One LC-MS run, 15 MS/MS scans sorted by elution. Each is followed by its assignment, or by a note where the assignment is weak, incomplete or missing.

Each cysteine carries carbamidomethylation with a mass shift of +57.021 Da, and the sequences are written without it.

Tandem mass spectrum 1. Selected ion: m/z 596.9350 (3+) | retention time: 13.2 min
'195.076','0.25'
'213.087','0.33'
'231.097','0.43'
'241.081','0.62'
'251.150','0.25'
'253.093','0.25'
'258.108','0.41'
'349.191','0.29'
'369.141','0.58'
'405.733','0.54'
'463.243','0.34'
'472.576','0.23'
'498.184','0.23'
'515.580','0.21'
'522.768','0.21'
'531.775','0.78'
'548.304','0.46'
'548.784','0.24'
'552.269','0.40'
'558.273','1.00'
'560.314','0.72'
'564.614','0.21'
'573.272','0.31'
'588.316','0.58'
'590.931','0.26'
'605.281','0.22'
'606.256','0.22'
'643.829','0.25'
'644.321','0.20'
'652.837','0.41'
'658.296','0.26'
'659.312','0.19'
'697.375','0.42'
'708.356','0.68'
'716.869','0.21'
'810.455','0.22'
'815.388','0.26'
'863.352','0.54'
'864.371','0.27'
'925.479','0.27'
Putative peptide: EEQELHDIHSTRS[Phospho]K
Estimated probability: 0.45
Close rivals: EEQELHDIHS[Phospho]TRSK, probability 0.30; EEQELHDIHST[Phospho]RSK, probability 0.20
Protein match: Neuronal membrane glycoprotein M6-a (Gpm6a, P35802); Residues: 258-271; Measured neutral mass: 1787.783 Da
Peak annotations (first sequence): 658.296 y_5 | 560.314 y_5-H3PO4 | 697.375 y_6-H3PO4 | 349.191 y_6-H3PO4^2 | 810.455 y_7-H3PO4 | 405.733 y_7-H3PO4^2 | 925.479 y_8-H3PO4 | 463.243 y_8-H3PO4^2 | 531.775 y_9-H3PO4^2 | 588.316 y_10-H3PO4^2 | 652.837 y_11-H3PO4^2 | 716.869 y_12-H3PO4^2 | 241.081 b_2-H2O | 369.141 b_3-H2O | 498.184 b_4-H2O | 863.352 b_7-H2O | 231.097 a_2 | 590.931 parent-H2O^3 | 251.150 internal LH | 253.093 internal HD | 258.108 internal EQ

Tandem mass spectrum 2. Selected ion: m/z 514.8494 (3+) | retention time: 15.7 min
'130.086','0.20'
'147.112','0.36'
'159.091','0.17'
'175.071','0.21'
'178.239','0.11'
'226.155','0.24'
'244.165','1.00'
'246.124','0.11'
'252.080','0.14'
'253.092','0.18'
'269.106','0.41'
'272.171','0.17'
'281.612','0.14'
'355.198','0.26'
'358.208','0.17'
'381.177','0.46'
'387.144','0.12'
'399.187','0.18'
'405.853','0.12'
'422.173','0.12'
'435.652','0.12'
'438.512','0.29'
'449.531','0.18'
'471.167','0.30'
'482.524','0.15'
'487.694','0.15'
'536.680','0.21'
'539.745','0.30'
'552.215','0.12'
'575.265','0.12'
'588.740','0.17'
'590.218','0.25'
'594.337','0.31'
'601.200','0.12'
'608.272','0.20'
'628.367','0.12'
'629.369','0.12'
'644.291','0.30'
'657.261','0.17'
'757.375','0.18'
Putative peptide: MHDS[Phospho]HLS[Phospho]SDEPK
Estimated probability: 0.98
Error: +0.3 ppm; Backbone bonds with an ion: 5 of 11; Protein match: Excitatory amino acid transporter 2 (Slc1a2, P43006); Residues: 18-29; Measured neutral mass: 1541.526 Da; Stretches of unproven order: D3-S7, S8-E10
Peak annotations: 147.112 y_1 | 244.165 y_2 | 575.265 y_5 | 471.167 y_11^3 | 269.106 b_2 | 130.086 y_1-NH3 | 226.155 y_2-H2O | 355.198 y_3-H2O | 644.291 y_6-H3PO4 | 757.375 y_7-H3PO4 | 487.694 y_8-H2O^2 | 588.740 y_10-H3PO4^2 | 657.261 y_11-H3PO4^2 | 590.218 b_5-H3PO4 | 435.652 b_7-H3PO4^2 | 536.680 b_9-H3PO4^2 | 601.200 b_10-H3PO4^2 | 253.092 internal HD

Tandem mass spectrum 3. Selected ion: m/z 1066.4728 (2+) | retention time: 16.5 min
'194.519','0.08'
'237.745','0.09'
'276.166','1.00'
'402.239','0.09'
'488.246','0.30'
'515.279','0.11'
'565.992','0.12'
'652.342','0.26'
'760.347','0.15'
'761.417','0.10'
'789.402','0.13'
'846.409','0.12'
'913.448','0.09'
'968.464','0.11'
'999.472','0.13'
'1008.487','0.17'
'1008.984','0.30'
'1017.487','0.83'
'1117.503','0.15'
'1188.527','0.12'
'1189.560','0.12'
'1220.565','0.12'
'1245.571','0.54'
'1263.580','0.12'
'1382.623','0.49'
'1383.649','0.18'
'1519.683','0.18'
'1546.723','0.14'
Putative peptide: LSQSVHHGASSEGSLS[Phospho]PDTR
Estimated probability: 0.75
Close rivals: LSQSVHHGASSEGS[Phospho]LSPDTR, probability 0.10
Protein match: Actin-binding protein WASF3 (Wasf3, Q8VHI6); Residues: 220-239; Measured neutral mass: 2130.931 Da
Peak annotations (first sequence): 276.166 y_2 | 488.246 y_4 | 515.279 b_5 | 652.342 b_6 | 789.402 b_7 | 1220.565 b_12 | 1117.503 y_11-H3PO4 | 1245.571 y_13-H3PO4 | 1382.623 y_14-H3PO4 | 1519.683 y_15-H3PO4 | 760.347 y_15-H3PO4^2 | 1546.723 b_16-H3PO4 | 1017.487 parent-H3PO4^2

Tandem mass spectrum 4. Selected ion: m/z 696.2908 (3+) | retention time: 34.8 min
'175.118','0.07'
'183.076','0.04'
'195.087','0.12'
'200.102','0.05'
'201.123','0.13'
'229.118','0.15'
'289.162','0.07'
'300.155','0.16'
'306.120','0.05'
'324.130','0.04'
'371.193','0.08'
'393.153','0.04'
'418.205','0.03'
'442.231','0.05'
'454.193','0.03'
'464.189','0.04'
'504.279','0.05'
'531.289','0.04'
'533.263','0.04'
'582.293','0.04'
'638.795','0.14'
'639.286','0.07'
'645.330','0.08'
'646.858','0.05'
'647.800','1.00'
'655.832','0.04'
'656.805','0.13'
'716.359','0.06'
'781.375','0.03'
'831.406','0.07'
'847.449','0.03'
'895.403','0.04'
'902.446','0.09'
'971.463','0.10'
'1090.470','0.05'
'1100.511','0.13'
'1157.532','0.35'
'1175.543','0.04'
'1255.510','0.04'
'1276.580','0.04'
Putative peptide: AQSSAMHSVSSMS[Phospho]PDTEVR
Estimated probability: 0.75
Close rivals: AQSSAMHSVSS[Phospho]MSPDTEVR, probability 0.10; AQSSAMHSVS[Phospho]SMSPDTEVR, probability 0.05
Protein match: Tyrosine-protein phosphatase non-receptor type 1 (Ptpn1, P35821); Residues: 352-370; Measured neutral mass: 2085.851 Da
Peak annotations (first sequence): 175.118 y_1 | 504.279 y_4 | 716.359 y_6 | 200.102 b_2 | 1090.470 y_10-H3PO4 | 1276.580 y_12-H3PO4 | 638.795 y_12-H3PO4^2 | 895.403 y_17-H3PO4^2 | 183.076 b_2-NH3

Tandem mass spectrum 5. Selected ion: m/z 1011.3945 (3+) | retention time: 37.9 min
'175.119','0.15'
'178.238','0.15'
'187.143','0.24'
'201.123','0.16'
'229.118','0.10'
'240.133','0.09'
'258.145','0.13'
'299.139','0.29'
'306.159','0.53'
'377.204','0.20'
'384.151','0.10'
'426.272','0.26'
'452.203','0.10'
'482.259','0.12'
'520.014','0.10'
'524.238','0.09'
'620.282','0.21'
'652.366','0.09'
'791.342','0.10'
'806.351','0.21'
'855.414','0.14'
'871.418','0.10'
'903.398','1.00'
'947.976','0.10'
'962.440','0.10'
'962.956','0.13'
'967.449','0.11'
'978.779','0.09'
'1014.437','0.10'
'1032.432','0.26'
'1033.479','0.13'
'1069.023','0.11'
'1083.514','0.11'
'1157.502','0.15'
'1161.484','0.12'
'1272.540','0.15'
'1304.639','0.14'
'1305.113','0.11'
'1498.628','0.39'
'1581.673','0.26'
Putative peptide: DLGS[Phospho]AAASGESAGGGDGGSDTAEEPGEAQDMR
Estimated probability: 0.60
Close rivals: DLGSAAAS[Phospho]GESAGGGDGGSDTAEEPGEAQDMR, probability 0.10; DLGSAAASGES[Phospho]AGGGDGGSDTAEEPGEAQDMR, probability 0.05
Measured neutral mass: 3031.162 Da
Peak annotations (first sequence): 175.119 y_1 | 306.159 y_2 | 620.282 y_5 | 806.351 y_7 | 903.398 y_8 | 452.203 y_8^2 | 1032.432 y_9 | 1161.484 y_10 | 229.118 b_2 | 1014.437 y_9-H2O | 201.123 a_2 | 258.145 a_3

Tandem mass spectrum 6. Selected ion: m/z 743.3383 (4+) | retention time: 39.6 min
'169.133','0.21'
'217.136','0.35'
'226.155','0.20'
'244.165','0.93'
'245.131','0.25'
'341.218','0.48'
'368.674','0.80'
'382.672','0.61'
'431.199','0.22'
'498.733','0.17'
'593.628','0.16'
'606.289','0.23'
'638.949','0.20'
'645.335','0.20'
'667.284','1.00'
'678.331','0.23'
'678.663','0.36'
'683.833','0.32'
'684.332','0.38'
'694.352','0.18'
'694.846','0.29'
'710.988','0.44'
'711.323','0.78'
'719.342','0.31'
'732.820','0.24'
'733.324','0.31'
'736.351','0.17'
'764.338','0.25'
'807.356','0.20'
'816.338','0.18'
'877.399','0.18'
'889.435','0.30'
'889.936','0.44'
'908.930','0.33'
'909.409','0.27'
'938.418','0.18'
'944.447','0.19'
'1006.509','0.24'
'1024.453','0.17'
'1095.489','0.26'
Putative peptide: YRDYS[Phospho]PPYAPSHQQYSSSHNAPLPK
Estimated probability: 0.90
Error: +3.6 ppm; Backbone bonds with an ion: 2 of 24; Protein match: Zinc finger CCCH domain-containing protein 4 (Zc3h4, Q6ZPZ3); Residues: 155-179; Measured neutral mass: 2969.324 Da; Stretches of unproven order: Y1-A9, P10-L23, P24-K25
Peak annotations: 244.165 y_2 | 889.435 y_16^2 | 226.155 y_2-H2O | 667.284 b_5-H3PO4 | 764.338 b_6-H3PO4 | 382.672 b_6-H3PO4^2 | 431.199 b_7-H3PO4^2 | 1024.453 b_8-H3PO4 | 1095.489 b_9-H3PO4 | 889.936 y_16^2 iso1

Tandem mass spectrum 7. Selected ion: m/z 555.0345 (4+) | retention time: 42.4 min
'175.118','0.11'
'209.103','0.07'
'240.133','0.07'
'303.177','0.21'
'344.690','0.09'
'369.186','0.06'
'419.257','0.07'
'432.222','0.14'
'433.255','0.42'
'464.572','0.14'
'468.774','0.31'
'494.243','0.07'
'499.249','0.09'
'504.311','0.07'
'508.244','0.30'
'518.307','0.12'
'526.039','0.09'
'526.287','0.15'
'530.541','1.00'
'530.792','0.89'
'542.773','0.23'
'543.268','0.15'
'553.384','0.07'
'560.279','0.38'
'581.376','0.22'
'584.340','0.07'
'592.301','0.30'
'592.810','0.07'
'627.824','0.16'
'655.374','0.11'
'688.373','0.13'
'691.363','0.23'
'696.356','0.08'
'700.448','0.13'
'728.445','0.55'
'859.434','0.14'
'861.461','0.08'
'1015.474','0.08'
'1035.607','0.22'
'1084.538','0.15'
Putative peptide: RPLTLFHAVPS[Phospho]TEKQEQR
Estimated probability: 0.55
Close rivals: RPLTLFHAVPST[Phospho]EKQEQR, probability 0.45
Protein match: Rho GTPase-activating protein 26 (Arhgap26, Q6ZQ82); Residues: 599-616; Measured neutral mass: 2216.109 Da
Peak annotations (first sequence): 175.118 y_1 | 303.177 y_2 | 432.222 y_3 | 560.279 y_4 | 688.373 y_5 | 344.690 y_5^2 | 581.376 b_5 | 728.445 b_6 | 433.255 b_7^2 | 468.774 b_8^2 | 1035.607 b_9 | 518.307 b_9^2 | 494.243 y_8-H3PO4^2 | 1084.538 y_9-H3PO4 | 542.773 y_9-H3PO4^2 | 592.301 y_10-H3PO4^2 | 627.824 y_11-H3PO4^2 | 696.356 y_12-H3PO4^2 | 553.384 a_5 | 700.448 a_6 | 530.541 parent-H3PO4^4 | 209.103 internal HA | 530.792 parent-H3PO4^4 iso1

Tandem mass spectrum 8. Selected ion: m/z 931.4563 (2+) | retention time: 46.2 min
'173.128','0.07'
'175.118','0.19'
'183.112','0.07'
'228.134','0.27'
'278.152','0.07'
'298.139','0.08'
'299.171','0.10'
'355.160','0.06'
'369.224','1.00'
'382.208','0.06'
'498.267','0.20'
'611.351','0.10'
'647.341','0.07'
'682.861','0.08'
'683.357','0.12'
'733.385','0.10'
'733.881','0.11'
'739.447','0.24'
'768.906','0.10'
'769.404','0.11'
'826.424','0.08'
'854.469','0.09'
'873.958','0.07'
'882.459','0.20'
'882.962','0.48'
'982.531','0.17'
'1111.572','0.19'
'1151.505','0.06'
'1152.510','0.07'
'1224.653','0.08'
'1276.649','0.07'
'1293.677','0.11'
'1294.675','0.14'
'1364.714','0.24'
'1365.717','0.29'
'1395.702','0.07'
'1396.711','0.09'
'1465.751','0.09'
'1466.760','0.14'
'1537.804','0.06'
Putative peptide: LNATAS[Phospho]LEQDKIEPPR
Estimated probability: 0.99
Error: -0.1 ppm; Backbone bonds with an ion: 11 of 15; Protein match: Wolframin (Wfs1, P56695); Residues: 27-42; Measured neutral mass: 1860.898 Da; Stretches of unproven order: L1-N2, T4-S6
Peak annotations: 175.118 y_1 | 369.224 y_3 | 498.267 y_4 | 611.351 y_5 | 739.447 y_6 | 854.469 y_7 | 982.531 y_8 | 1111.572 y_9 | 1224.653 y_10 | 228.134 b_2 | 299.171 b_3 | 1293.677 y_11-H3PO4 | 647.341 y_11-H3PO4^2 | 1364.714 y_12-H3PO4 | 682.861 y_12-H3PO4^2 | 1465.751 y_13-H3PO4 | 733.385 y_13-H3PO4^2 | 768.906 y_14-H3PO4^2 | 382.208 b_4-H2O | 1395.702 b_13-H3PO4 | 882.459 parent-H3PO4^2 | 683.357 y_12-H3PO4^2 iso1 | 733.881 y_13-H3PO4^2 iso1 | 769.404 y_14-H3PO4^2 iso1 | 1294.675 y_11-H3PO4 iso1 | 1365.717 y_12-H3PO4 iso1 | 1396.711 b_13-H3PO4 iso1 | 1466.760 y_13-H3PO4 iso1

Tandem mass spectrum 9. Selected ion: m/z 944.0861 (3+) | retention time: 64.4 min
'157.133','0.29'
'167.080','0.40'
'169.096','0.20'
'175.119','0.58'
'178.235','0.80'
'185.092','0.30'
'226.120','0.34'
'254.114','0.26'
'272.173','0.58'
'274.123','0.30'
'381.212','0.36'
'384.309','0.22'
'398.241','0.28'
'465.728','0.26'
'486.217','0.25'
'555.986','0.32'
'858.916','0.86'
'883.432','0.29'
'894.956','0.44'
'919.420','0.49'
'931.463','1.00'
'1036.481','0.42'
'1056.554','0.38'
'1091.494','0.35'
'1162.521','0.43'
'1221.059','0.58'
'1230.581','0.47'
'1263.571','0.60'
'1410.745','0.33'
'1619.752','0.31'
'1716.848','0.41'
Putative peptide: LCPSSVDTSS[Phospho]PPKMTACPSLQEAMR
Estimated probability: 0.40
Close rivals: LCPSS[Phospho]VDTSSPPKMTACPSLQEAMR, probability 0.15; LCPS[Phospho]SVDTSSPPKMTACPSLQEAMR, probability 0.10; LCPSSVDTS[Phospho]SPPKMTACPSLQEAMR, probability 0.10
Measured neutral mass: 2829.236 Da
Peak annotations (first sequence): 175.119 y_1 | 931.463 y_8 | 1091.494 y_9 | 1162.521 y_10 | 1263.571 y_11 | 1619.752 y_14 | 1716.848 y_15 | 858.916 y_15^2 | 274.123 b_2 | 486.217 internal PSSVD

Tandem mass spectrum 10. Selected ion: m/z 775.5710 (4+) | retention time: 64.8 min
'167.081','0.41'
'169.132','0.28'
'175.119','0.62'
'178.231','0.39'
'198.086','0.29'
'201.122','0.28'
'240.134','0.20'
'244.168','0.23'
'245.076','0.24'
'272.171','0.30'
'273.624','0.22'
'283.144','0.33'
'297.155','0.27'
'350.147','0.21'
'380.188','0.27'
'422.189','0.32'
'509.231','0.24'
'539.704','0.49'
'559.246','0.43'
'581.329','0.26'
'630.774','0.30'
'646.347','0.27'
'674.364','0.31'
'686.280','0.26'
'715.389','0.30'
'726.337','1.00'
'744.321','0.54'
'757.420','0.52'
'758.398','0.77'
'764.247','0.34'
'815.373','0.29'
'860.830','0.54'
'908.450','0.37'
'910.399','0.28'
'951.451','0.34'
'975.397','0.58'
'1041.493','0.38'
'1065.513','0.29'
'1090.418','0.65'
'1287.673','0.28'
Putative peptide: HNS[Phospho]FDTVNTALVEDSEGLDCAGQHCSR
Estimated probability: 0.80
Close rivals: HNSFDT[Phospho]VNTALVEDSEGLDCAGQHCSR, probability 0.10
Protein match: Ankyrin repeat- and BTB/POZ domain-containing protein 3 (Abtb3, Q6GQW0); Residues: 63-89; Measured neutral mass: 3098.255 Da
Peak annotations (first sequence): 175.119 y_1 | 422.189 y_3 | 559.246 y_4 | 744.321 y_6 | 815.373 y_7 | 975.397 y_8 | 1090.418 y_9 | 630.774 y_11^2 | 860.830 y_15^2 | 686.280 y_12-H2O^2 | 764.247 b_6-H2O | 539.704 b_9-H2O^2

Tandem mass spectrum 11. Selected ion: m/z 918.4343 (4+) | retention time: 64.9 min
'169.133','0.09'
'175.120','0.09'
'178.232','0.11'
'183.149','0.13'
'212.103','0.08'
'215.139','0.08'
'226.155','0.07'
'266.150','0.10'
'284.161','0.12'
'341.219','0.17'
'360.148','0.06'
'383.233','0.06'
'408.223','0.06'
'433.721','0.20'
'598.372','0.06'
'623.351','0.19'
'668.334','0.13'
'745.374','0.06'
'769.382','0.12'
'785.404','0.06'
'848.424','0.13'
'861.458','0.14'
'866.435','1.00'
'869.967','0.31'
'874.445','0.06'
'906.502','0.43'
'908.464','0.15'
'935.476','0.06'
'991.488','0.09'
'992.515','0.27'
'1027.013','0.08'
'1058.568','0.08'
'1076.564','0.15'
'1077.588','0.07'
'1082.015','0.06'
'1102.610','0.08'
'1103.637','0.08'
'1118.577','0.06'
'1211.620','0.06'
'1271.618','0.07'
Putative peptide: ITSVSTGNLCTEEQS[Phospho]PPPRPEAYPIPTQTYTR
Estimated probability: 0.75
Close rivals: ITS[Phospho]VSTGNLCTEEQSPPPRPEAYPIPTQTYTR, probability 0.05
Measured neutral mass: 3669.708 Da
Peak annotations (first sequence): 175.120 y_1 | 668.334 y_5 | 769.382 y_6 | 866.435 y_7 | 433.721 y_7^2 | 1076.564 y_9 | 992.515 y_17^2 | 215.139 b_2 | 848.424 y_7-H2O | 1058.568 y_9-H2O | 935.476 y_16-NH3^2 | 284.161 b_3-H2O | 360.148 internal STGN

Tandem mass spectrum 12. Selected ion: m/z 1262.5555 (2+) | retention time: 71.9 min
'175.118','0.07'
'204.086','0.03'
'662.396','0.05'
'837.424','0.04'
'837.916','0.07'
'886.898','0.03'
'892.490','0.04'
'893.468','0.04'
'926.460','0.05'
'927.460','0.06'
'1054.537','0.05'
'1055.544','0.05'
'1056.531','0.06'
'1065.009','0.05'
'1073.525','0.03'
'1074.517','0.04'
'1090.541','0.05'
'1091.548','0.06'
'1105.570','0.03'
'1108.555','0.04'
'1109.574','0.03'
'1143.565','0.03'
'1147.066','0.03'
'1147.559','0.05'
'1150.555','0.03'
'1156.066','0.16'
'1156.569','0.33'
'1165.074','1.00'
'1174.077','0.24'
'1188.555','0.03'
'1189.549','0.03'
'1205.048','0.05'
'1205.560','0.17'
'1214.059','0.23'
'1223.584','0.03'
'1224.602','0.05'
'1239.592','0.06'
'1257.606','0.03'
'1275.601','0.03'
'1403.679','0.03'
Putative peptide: S[Phospho]LPELDRDKS[Phospho]DSETEGLVFAR
Estimated probability: 0.60
Close rivals: SLPELDRDKS[Phospho]DS[Phospho]ETEGLVFAR, probability 0.25
Protein match: Erythrocyte membrane protein band 4.1 like 1 (Epb41l1, E9PV14); Residues: 1316-1336; Measured neutral mass: 2523.096 Da
Peak annotations (first sequence): 175.118 y_1 | 662.396 y_6 | 892.490 y_8 | 1108.555 y_10 | 1223.584 y_11 | 1090.541 y_10-H2O | 886.898 y_15-NH3^2 | 1073.525 y_19-H3PO4^2 | 1091.548 y_10-H2O iso1

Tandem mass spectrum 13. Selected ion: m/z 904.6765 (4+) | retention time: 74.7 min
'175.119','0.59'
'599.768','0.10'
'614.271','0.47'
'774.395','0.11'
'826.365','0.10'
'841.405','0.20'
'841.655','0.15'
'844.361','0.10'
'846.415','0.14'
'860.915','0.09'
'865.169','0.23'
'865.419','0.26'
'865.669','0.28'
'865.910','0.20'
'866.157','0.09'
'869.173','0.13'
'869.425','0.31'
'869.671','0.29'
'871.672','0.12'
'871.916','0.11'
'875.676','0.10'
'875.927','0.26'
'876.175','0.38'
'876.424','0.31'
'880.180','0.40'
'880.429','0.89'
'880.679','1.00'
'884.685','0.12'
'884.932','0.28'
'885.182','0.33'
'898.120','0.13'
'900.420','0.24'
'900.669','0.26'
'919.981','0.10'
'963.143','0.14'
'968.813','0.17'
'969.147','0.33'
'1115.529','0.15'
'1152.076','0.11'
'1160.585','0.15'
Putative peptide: [Acetyl]-MNRTS[Phospho]PDSERPPASEPVWERPWSVEEIRR
Estimated probability: 0.35
Close rivals: [Acetyl]-MNRTSPDS[Phospho]ERPPASEPVWERPWSVEEIRR, probability 0.20
Measured neutral mass: 3614.677 Da
Peak annotations (first sequence): 175.119 y_1 | 919.981 y_14^2 | 1160.585 y_19^2 | 898.120 y_22^3 | 968.813 y_24^3 | 1152.076 y_19-NH3^2 | 614.271 b_5-H3PO4 | 599.768 b_10-H3PO4^2 | 880.180 parent-H3PO4^4 | 900.420 parent-NH3^4 | 880.429 parent-H3PO4^4 iso1 | 880.679 parent-H3PO4^4 iso2 | 900.669 parent-NH3^4 iso1 | 969.147 y_24^3 iso1

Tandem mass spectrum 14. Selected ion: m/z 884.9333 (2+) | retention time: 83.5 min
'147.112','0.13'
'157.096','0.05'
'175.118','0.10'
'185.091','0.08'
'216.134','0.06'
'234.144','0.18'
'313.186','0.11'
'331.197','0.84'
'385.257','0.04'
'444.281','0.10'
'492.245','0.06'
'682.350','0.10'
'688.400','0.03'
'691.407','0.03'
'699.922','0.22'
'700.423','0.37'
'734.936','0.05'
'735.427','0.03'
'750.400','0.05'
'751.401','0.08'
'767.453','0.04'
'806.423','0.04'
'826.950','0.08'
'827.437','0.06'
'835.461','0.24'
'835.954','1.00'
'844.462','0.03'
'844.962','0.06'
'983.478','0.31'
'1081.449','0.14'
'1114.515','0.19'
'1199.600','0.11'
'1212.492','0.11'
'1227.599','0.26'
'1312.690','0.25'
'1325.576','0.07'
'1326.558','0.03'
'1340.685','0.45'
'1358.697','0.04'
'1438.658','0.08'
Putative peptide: S[Phospho]LDRLDSVDMLLPSK
Estimated probability: 0.75
Close rivals: SLDRLDS[Phospho]VDMLLPSK, probability 0.25
Protein match: Disks large-associated protein 4 (Dlgap4, B1AZP2); Residues: 415-429; Measured neutral mass: 1767.852 Da
Peak annotations (first sequence): 147.112 y_1 | 234.144 y_2 | 331.197 y_3 | 444.281 y_4 | 688.400 y_6 | 1081.449 b_9 | 1212.492 b_10 | 1325.576 b_11 | 1438.658 b_12 | 216.134 y_2-H2O | 313.186 y_3-H2O | 682.350 b_6-H3PO4 | 983.478 b_9-H3PO4 | 492.245 b_9-H3PO4^2 | 1114.515 b_10-H3PO4 | 1227.599 b_11-H3PO4 | 1340.685 b_12-H3PO4 | 157.096 internal PS-CO | 185.091 internal PS

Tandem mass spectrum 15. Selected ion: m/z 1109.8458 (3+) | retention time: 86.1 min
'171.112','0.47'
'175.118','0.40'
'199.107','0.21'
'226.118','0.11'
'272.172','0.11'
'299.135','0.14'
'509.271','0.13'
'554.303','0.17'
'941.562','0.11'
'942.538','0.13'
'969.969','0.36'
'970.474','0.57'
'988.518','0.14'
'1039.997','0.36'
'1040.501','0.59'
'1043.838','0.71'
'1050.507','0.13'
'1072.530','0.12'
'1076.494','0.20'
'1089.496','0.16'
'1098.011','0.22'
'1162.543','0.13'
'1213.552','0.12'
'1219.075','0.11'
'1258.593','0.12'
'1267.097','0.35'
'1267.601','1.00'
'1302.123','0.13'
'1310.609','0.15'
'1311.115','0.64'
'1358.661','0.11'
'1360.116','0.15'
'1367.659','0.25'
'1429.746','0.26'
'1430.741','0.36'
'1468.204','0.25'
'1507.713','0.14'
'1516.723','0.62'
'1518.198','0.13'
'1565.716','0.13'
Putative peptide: TPPSNLSPIEDAS[Phospho]PTEELRQAAEMEELHR
Estimated probability: 0.90
Error: +0.9 ppm; Backbone bonds with an ion: 5 of 28; Measured neutral mass: 3326.516 Da; Stretches of unproven order: T1-P2, P3-S13, P14-R19, Q20-E25, E26-H28
Peak annotations: 175.118 y_1 | 554.303 y_4 | 1213.552 y_10 | 969.969 y_16^2 | 199.107 b_2 | 1039.997 y_18-H3PO4^2 | 1267.097 y_22-H3PO4^2 | 1310.609 y_23-H3PO4^2 | 171.112 a_2 | 299.135 internal PSN | 509.271 internal PPSNL | 970.474 y_16^2 iso1 | 1040.501 y_18-H3PO4^2 iso1 | 1267.601 y_22-H3PO4^2 iso1

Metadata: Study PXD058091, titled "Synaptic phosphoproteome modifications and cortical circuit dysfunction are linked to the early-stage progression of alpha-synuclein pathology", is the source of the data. The sample under study is from Mus musculus. The sample: strain: C57; material: sensorimotor cortex homogenate; treatment: alpha-synuclein preformed fibrils; time: 3 months post-injection; extract: phosphopeptide enrichment (PolyMAC). The proteins had been digested by trypsin. Precursors were fragmented using HCD; instrument: Orbitrap Fusion Lumos.